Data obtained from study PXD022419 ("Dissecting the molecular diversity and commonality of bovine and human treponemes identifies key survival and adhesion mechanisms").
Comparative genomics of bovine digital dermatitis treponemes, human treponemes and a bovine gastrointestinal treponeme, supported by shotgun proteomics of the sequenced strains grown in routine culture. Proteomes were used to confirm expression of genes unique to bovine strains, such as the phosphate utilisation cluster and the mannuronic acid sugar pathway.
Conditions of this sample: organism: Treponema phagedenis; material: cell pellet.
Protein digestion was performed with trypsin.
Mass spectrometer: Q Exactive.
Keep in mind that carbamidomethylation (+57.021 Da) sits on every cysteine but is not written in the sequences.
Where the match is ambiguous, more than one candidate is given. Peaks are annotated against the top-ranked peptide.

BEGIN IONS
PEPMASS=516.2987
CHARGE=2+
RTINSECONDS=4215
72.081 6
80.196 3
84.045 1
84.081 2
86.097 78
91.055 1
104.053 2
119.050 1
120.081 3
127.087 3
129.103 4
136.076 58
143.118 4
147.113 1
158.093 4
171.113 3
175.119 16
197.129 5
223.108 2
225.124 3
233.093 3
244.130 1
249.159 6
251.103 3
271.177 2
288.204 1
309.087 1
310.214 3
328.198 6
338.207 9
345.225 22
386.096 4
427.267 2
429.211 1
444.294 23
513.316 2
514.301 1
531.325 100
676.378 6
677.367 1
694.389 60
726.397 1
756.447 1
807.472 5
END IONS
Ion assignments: 175.119 (y1), 288.204 (y2), 345.225 (y3), 444.294 (y4), 531.325 (y5), 694.389 (y6), 807.472 (y7), 225.124 (b2), 338.207 (b3), 158.093 (y1-NH3), 271.177 (y2-NH3), 328.198 (y3-NH3), 427.267 (y4-NH3), 513.316 (y5-H2O), 514.301 (y5-NH3), 676.378 (y6-H2O), 677.367 (y6-NH3), 84.045 (a1), 197.129 (a2), 310.214 (a3), 143.118 (int GI-CO), 171.113 (int GI), 223.108 (int YS-CO), 233.093 (int YS-H2O), 244.130 (int SVG), 251.103 (int YS), 72.081 (imm. V), 86.097 (imm. L/I), 136.076 (imm. Y)
Suggested sequence: (-17.03)-QLLYSVGIR
Reliability: 99%
Next best: -
Formula: C48H78N12O13
Theoretical neutral mass: 1030.5811 Da
Bonds covered: 7 of 8
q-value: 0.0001
From protein: AMP-binding enzyme (FUT82_16200, A0A0B7GZZ9)
Observed mass: 1030.583 Da
Order not shown by the fragments: Q1-L2